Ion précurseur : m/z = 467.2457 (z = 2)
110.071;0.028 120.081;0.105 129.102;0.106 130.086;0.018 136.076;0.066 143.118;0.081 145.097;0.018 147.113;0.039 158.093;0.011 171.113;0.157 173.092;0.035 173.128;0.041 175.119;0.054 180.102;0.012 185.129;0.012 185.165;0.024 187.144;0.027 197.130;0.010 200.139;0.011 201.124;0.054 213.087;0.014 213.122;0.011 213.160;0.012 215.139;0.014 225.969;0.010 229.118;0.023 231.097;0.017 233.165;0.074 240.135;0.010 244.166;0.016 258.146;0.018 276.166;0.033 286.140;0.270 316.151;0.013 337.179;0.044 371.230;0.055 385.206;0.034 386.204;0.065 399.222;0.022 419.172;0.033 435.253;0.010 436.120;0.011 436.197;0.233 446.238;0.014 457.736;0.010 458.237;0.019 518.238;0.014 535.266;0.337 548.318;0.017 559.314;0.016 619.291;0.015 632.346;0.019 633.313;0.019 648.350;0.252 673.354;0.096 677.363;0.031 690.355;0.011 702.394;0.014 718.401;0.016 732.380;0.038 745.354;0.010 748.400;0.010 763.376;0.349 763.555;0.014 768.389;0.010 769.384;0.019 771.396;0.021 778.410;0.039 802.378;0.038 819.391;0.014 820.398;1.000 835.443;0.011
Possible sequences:
1. IGDLVC[+57.0215]TR (prob. 0.99)
Mods: carbamidomethylation on C6
Molecular formula: C38H68N12O13S
Monoisotopic mass: 932.4750 Da
Precursor error: +2.0 ppm
Matched intensity: 70%
Cleavages seen: 7 of 7
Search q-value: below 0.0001
Measured neutral mass: 932.477 Da
Ions assigned:
175.119  y1 +R
276.166  y2 +T
436.197  y3 +C[+57.0215]
535.266  y4 +V
648.350  y5 +L
763.376  y6 +D
820.398  y7 +G
171.113  b2 +IG
286.140  b3 +D
399.222  b4 +L
158.093  y1-NH3
419.172  y3-NH3
518.238  y4-NH3
143.118  a2
258.146  a3
371.230  a4
458.237  prec-H2O²⁺
185.165  int(LV-CO)
201.124  int(DL-CO)
213.160  int(LV)
229.118  int(DL)
385.206  int(GDLV)

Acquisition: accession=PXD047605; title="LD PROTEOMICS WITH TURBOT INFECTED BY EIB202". The sample derives from Scophthalmus maximus. Digestion of the proteins employed trypsin. Fragmentation by HCD; spectra measured on Q Exactive HF.